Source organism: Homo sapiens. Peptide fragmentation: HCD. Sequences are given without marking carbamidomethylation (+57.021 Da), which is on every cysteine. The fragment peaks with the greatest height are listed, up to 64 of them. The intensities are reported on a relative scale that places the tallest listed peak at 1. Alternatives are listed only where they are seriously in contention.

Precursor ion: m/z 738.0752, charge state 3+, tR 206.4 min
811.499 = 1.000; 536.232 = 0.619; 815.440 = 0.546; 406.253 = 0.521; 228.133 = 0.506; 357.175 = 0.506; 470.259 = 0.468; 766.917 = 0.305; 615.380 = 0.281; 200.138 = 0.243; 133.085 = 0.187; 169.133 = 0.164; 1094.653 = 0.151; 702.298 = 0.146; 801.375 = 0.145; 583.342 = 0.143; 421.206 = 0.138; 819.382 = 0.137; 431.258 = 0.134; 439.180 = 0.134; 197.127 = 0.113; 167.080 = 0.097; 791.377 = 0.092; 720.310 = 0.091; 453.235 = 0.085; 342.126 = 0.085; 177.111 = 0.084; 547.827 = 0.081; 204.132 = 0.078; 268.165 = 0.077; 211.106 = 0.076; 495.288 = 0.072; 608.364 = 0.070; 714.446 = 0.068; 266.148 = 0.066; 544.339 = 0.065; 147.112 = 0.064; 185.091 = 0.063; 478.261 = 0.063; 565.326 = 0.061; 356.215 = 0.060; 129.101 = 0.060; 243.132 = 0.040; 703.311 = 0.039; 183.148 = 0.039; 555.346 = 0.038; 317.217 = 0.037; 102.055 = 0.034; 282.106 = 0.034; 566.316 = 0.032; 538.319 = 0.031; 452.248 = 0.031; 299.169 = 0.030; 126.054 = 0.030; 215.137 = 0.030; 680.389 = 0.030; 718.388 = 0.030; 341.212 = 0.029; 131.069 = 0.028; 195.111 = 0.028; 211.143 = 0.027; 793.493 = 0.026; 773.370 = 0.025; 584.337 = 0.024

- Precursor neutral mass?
  2211.204 Da, where the mass equals 3 times (m/z − 1.00728).

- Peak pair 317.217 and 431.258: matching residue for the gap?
  For a gap of 114.041, the match is asparagine (N), with residue mass 114.043.

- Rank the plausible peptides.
  NLEILPPPEDPSVPVALNIGK
P(correct): 0.99
Lower-ranked matches: none close

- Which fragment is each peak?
  102.055 = Imm-E, 129.101 = y1-18, 147.112 = y1, 167.080 = int. PS-18, 169.133 = int. VP-28, 183.148 = int. LP-28, 185.091 = int. PS, 195.111 = int. PP, 197.127 = int. VP, 200.138 = a2, 204.132 = y2, 211.106 = b2-17, 211.143 = int. LP, 215.137 = int. LE-28, 228.133 = b2, 243.132 = int. LE, 268.165 = int. PVA, 299.169 = int. ALN, 317.217 = y3, 342.126 = int. PED, 356.215 = int. LEI, 357.175 = b3, 406.253 = y8^2+, 421.206 = int. PPPE, 431.258 = y4, 439.180 = int. PPED, 452.248 = b4-18, 453.235 = b4-17, 470.259 = b4, 495.288 = int. PVALN, 536.232 = int. PPPED, 544.339 = y5, 547.827 = y11^2+, 555.346 = a5, 565.326 = b5-18, 566.316 = b5-17, 583.342 = b5, 615.380 = y6, 680.389 = b6, 714.446 = y7, 718.388 = y14^2+, 766.917 = y15^2+, 811.499 = y8, 815.440 = y16^2+, 1094.653 = y11

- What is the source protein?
  ATP-dependent RNA helicase A (DHX9, Q08211), residues 294 to 314.

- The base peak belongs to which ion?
  mz=811.499; ion=y8; description=the last 8 residues (PVALNIGK), charge 1+